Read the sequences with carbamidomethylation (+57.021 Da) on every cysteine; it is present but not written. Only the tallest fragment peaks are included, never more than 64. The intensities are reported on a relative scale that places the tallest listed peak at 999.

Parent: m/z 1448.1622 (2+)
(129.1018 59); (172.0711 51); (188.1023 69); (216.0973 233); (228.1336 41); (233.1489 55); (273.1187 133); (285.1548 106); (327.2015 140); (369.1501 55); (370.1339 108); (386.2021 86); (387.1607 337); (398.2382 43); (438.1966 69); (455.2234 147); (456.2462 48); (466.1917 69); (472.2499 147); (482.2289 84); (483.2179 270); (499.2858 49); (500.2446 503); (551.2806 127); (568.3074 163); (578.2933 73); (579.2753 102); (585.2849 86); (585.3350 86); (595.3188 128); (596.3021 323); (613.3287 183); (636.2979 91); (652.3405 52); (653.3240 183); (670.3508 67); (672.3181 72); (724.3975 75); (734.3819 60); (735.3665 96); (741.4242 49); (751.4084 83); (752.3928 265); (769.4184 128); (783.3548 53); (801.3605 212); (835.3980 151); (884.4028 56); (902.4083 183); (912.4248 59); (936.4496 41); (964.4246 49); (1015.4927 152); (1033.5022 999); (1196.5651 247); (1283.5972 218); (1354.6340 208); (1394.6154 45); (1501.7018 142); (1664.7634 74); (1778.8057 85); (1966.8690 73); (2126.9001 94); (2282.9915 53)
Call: NTGNLLGVCGMNYFASYPTKEESETL (99%)
Modifications: only the fixed ones; Chemical formula: C125H191N31O44S2; Calculated mass: 2894.3103 Da; Precursor mass error: -0.1 ppm; Matched intensity: 79%; Cleavages seen: 18 of 25; Termini: one end was not made by the enzyme; Residues the ladder does not order: N1-T2, G10-M11, K20-E24, T25-L26
Fragment matches: 172.0711 int(GN) | 188.1023 a2 | 216.0973 b2 | 228.1336 int(NL) | 233.1489 y2 | 273.1187 b3 | 285.1548 int(GNL) | 327.2015 int(PTK) | 369.1501 b4-18 | 370.1339 b4-17 | 386.2021 int(TGNL) | 387.1607 b4 | 398.2382 int(GNLL) | 456.2462 int(PTKE) | 472.2499 a5 | 483.2179 b5-17 | 500.2446 b5 | 585.2849 int(PTKEE) | 585.3350 a6 | 595.3188 b6-18 | 596.3021 b6-17 | 613.3287 b6 | 652.3405 b7-18 | 653.3240 b7-17 | 670.3508 b7 | 672.3181 int(PTKEES) | 741.4242 a8 | 751.4084 b8-18 | 752.3928 b8-17 | 769.4184 b8 | 835.3980 y7 | 912.4248 b9-17 | 936.4496 y8 | 1015.4927 y9-18 | 1033.5022 y9 | 1196.5651 y10 | 1283.5972 y11 | 1354.6340 y12 | 1394.6154 b13 | 1501.7018 y13 | 1664.7634 y14 | 1778.8057 y15 | 1966.8690 y17 | 2126.9001 y18 | 2282.9915 y20

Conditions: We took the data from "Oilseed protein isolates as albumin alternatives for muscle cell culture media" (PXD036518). The proteins underwent trypsin digestion. Which instrument and fragmentation? Orbitrap Exploris 480 and HCD.